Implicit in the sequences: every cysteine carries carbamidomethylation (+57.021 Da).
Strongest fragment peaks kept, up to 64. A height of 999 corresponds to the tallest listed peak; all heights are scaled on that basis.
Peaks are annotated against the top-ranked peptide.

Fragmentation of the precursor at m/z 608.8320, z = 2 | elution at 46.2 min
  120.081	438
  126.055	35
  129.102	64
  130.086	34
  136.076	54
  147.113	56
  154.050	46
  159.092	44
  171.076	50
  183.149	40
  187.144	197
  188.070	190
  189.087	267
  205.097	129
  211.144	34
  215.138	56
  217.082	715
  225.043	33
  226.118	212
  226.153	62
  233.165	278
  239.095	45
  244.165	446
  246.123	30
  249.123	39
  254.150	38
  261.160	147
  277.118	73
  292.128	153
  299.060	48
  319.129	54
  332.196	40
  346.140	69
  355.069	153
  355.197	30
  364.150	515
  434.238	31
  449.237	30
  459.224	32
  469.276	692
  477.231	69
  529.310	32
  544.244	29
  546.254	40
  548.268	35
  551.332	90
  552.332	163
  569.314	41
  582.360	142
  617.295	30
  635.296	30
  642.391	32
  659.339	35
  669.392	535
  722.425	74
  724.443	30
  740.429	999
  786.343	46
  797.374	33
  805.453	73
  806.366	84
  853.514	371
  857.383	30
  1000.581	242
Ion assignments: 147.11 [y1 +K], 244.17 [y2 +P], 469.28 [y4 +PQ], 582.36 [y5 +L], 669.39 [y6 +S], 740.43 [y7 +A], 853.51 [y8 +L], 1000.58 [y9 +F], 217.08 [b2 +SE], 364.15 [b3 +F], 477.23 [b4 +L], 548.27 [b5 +A], 635.30 [b6 +S], 129.10 [y1-H2O], 130.09 [y1-NH3], 226.15 [y2-H2O], 355.20 [y3-NH3], 722.43 [y7-H2O], 346.14 [b3-H2O], 459.22 [b4-H2O], 617.30 [b6-H2O], 189.09 [a2], 449.24 [a4], 183.15 [internal LP-CO], 211.14 [internal LP], 226.12 [internal PQ], 233.17 [internal FL-CO], 249.12 [internal EF-CO], 261.16 [internal FL], 277.12 [internal EF], 332.20 [internal FLA], 120.08 [imm(F)]
Ranked matches:
#1 SEFLASLPQPK: 99%
Mods: none
Chemical formula: C56H89N13O17
Monoisotopic mass: 1215.6499 Da
Mass error: -0.4 ppm
Intensity explained: 76%
Species: Homo sapiens
Measured neutral mass: 1215.649 Da
Residues the ladder does not order: S1-E2, P8-Q9

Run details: The sample was obtained from Homo sapiens. The peptide ions were fragmented by HCD.